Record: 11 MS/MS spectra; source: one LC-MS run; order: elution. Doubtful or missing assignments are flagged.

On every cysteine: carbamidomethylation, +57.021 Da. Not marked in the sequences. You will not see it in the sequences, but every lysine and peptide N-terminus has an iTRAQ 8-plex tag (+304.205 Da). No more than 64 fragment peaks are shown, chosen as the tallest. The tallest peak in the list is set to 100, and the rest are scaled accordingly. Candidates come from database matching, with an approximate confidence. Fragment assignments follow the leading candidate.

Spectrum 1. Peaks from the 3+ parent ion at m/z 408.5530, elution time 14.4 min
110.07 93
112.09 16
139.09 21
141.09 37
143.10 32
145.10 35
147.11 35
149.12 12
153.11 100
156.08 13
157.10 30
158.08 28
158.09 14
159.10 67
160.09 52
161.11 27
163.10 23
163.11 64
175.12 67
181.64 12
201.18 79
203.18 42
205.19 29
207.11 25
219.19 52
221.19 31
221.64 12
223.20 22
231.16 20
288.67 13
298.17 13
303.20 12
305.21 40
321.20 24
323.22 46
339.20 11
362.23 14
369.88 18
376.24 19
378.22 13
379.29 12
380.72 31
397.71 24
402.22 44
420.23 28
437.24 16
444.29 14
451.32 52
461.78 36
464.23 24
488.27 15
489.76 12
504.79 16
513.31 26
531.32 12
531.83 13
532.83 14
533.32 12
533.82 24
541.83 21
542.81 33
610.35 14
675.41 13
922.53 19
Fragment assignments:
175.12: y1
464.23: y4
231.16: b1²⁺
380.72: b4²⁺
158.09: y1-NH3
531.32: b2-NH3
112.09: imm. R-NH3
Match: RSPDMSAR
Reliability: likely, 70%

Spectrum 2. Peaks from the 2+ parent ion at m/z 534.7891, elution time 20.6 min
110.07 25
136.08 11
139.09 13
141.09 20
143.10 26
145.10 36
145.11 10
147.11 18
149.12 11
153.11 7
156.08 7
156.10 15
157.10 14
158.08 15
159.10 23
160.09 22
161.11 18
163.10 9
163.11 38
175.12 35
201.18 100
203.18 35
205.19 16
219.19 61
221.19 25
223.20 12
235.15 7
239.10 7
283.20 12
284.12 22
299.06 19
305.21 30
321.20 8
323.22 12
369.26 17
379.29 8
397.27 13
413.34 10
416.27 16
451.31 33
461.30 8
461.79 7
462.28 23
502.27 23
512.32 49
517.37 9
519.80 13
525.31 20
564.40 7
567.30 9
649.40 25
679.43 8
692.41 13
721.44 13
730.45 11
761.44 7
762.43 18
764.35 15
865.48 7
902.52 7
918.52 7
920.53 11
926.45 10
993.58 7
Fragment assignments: nothing assigned
Match: no reliable match

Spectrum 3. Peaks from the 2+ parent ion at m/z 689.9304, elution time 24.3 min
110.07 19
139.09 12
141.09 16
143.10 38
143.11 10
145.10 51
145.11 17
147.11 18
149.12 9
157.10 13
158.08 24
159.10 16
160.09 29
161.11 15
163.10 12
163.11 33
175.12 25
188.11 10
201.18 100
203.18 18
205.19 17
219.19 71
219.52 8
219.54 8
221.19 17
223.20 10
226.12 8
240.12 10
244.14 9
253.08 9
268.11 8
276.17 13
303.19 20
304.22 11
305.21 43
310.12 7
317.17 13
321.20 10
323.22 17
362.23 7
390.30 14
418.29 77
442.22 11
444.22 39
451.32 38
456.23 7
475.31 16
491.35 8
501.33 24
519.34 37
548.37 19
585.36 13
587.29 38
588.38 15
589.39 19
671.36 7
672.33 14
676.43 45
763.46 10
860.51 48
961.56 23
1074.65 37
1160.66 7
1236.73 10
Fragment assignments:
451.32: y1
676.43: y3
763.46: y4
860.51: y5
961.56: y6
418.29: b1
519.34: b2
501.33: b2-H2O
390.30: a1
491.35: a2
305.21: cleaved tag
Match: LTPSPQK
Reliability: likely, 80%

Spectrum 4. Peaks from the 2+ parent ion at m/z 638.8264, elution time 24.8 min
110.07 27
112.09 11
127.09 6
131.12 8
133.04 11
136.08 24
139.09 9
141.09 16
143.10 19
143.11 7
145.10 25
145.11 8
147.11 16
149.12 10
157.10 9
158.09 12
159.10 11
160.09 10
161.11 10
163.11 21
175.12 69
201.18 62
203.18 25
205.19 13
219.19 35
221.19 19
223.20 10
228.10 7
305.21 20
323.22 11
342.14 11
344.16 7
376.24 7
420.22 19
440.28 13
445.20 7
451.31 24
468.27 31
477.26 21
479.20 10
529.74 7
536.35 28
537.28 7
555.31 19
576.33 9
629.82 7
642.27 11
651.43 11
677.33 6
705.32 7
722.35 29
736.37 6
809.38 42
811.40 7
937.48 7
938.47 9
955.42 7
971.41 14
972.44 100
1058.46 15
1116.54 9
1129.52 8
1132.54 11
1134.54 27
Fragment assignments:
175.12: y1
722.35: y6
809.38: y7
468.27: b1
555.31: b2
158.09: y1-NH3
344.16: y3-NH3
445.20: y4-NH3
705.32: y6-NH3
440.28: a1
629.82: precursor-H2O²⁺
112.09: imm. R-NH3
136.08: imm. Y
Match: YSPYTGER
Reliability: unlikely, 30%

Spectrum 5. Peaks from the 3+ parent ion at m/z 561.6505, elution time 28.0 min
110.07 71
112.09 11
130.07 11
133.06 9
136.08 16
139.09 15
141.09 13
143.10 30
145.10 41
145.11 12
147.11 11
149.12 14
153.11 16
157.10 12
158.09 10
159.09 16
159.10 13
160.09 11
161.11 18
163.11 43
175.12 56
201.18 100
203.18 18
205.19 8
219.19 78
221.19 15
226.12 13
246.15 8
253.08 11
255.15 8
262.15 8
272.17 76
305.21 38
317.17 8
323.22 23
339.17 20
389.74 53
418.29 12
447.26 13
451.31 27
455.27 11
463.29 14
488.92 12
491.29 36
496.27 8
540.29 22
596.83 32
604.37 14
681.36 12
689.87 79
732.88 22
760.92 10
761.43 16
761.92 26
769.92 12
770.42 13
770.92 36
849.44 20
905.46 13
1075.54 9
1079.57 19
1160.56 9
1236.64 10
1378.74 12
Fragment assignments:
175.12: y1
389.74: y4²⁺
447.26: y5²⁺
1079.57: y7
540.29: y7²⁺
596.83: y8²⁺
491.29: b1
604.37: b2
905.46: b5
158.09: y1-NH3
112.09: imm. R-NH3
159.09: imm. W
Match: WIGEDNKGR
Reliability: likely, 70%

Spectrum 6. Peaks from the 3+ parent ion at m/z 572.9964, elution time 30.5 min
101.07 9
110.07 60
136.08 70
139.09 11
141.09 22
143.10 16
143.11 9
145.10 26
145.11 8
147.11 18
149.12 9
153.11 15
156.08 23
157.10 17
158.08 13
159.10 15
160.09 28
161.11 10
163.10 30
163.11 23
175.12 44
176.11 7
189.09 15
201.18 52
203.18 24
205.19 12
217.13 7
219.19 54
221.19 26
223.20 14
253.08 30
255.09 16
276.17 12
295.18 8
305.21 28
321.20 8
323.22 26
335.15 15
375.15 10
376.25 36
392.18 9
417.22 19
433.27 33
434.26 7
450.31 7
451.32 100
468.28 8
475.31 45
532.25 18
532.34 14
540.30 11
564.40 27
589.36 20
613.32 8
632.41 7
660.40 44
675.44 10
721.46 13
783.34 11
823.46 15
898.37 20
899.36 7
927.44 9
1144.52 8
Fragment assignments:
451.32: y1
564.40: y2
433.27: b1
532.34: b2
589.36: b3
660.40: b4
823.46: b5
675.44: y3-NH3
632.41: a4
101.07: imm. Q
136.08: imm. Y
Match: QVGAYSDQLK
Reliability: probable, 95%
Error: +0.4 ppm
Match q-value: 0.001
Residues whose order the peaks leave open: S6-Q8
Looks chimeric with: AVVFVDNHDNQR (3+, m/z 573.30): y1 175.12, y3 417.22, y4 532.25, b4 721.46, y6 783.34, y7 898.37, y9 1144.52

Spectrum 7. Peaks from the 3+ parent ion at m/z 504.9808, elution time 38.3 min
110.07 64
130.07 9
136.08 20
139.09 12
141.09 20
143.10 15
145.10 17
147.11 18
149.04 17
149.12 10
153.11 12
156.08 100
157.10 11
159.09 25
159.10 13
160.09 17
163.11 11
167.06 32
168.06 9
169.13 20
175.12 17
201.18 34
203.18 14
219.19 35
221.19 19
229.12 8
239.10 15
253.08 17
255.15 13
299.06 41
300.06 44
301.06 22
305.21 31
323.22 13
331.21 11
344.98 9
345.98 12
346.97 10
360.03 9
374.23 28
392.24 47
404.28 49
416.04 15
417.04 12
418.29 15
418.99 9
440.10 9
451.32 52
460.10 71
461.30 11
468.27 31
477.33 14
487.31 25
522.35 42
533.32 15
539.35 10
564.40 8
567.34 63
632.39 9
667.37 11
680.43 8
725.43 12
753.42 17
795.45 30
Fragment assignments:
451.32: y1
522.35: y2
468.27: b1
567.34: b2
680.43: b3
795.45: b4
539.35: a2
136.08: imm. Y
Match: YVLDPVAK
Reliability: probable, 85%
Error: +2.2 ppm
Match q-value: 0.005
Residues whose order the peaks leave open: P5-V6

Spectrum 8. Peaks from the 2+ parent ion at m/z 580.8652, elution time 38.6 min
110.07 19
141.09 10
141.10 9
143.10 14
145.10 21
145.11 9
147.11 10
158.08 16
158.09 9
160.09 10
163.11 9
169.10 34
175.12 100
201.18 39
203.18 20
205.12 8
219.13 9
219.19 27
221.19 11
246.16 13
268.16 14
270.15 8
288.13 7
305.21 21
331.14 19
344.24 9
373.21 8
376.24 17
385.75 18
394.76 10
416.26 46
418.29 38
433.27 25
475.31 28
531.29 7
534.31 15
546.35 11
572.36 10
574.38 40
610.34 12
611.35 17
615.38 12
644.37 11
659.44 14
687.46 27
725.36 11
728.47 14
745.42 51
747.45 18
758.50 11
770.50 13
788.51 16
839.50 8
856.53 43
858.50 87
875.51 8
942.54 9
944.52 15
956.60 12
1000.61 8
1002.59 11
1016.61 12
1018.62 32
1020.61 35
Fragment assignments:
175.12: y1
615.38: y5
728.47: y6
433.27: b1
546.35: b2
659.44: b3
758.50: b4
158.09: y1-NH3
572.36: precursor-NH3²⁺
Match: QLLVIDR
Reliability: likely, 75%

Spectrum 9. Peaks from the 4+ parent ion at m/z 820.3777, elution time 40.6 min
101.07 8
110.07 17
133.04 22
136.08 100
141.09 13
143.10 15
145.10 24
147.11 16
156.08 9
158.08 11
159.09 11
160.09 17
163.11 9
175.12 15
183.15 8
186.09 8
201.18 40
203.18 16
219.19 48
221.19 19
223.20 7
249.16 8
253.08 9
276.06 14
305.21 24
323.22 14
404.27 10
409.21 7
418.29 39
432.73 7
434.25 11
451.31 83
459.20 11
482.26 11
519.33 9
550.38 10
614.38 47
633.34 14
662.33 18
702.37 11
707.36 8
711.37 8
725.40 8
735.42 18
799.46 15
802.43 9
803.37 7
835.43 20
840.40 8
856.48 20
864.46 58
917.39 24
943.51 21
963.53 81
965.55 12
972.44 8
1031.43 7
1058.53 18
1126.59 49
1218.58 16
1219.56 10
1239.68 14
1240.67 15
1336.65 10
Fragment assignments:
175.12: y1
917.39: y9
459.20: y9²⁺
1031.43: y10
418.29: b1
707.36: b3
835.43: b4
1336.65: b9
1058.53: b7-H2O
101.07: imm. Q
133.04: imm. C(cam)
305.21: cleaved tag
Match: LCEQPGSLM[Oxidation]PPVDECTLNPGQCGEGGR
Reliability: probable, 90%
Error: +1.2 ppm
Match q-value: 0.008
Residues whose order the peaks leave open: C2-E3, P5-M9, P10-L17, P19-G26

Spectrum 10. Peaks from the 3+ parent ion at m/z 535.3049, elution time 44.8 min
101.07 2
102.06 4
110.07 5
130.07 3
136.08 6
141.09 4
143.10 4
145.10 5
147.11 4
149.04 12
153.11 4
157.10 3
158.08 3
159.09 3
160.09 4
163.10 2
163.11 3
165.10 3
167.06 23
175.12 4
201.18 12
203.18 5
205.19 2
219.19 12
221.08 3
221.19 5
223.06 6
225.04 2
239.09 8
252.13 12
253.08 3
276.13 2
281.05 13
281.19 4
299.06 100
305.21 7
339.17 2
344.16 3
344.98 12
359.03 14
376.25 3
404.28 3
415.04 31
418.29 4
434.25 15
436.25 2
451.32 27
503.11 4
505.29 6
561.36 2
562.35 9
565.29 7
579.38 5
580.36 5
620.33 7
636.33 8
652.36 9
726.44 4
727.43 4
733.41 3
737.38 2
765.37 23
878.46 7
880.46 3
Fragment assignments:
451.32: y1
579.38: y2
726.44: y3
434.25: b1
565.29: b2
636.33: b3
765.37: b4
878.46: b5
561.36: y2-H2O
562.35: y2-NH3
737.38: a4
101.07: imm. Q
102.06: imm. E
305.21: cleaved tag
Match: EMAELFQK
Reliability: confident, 98%
Error: +1.7 ppm
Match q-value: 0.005
Residues whose order the peaks leave open: none

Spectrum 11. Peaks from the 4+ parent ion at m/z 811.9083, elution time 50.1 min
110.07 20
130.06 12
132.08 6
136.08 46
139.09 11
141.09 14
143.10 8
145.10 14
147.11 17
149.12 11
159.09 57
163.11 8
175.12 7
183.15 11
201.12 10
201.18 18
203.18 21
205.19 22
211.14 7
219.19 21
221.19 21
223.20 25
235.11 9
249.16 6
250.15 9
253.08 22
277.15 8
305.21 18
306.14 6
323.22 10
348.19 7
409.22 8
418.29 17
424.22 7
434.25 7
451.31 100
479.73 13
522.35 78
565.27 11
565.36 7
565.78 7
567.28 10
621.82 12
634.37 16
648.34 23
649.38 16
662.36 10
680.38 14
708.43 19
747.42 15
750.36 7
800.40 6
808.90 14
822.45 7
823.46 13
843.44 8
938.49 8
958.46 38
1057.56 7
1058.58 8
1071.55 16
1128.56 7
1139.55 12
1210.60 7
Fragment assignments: nothing assigned
Match: no reliable match

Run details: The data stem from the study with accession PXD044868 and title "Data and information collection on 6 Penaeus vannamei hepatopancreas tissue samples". The sample was obtained from Penaeus vannamei. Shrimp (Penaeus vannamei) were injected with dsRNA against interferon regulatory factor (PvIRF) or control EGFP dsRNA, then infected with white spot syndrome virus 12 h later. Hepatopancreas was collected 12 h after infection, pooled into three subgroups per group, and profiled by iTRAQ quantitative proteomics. Experimental condition: material: hepatopancreas; treatment: white spot syndrome virus infection; time: 12 h post infection. Proteins were subjected to digestion with trypsin. The spectra were recorded on Q Exactive HF.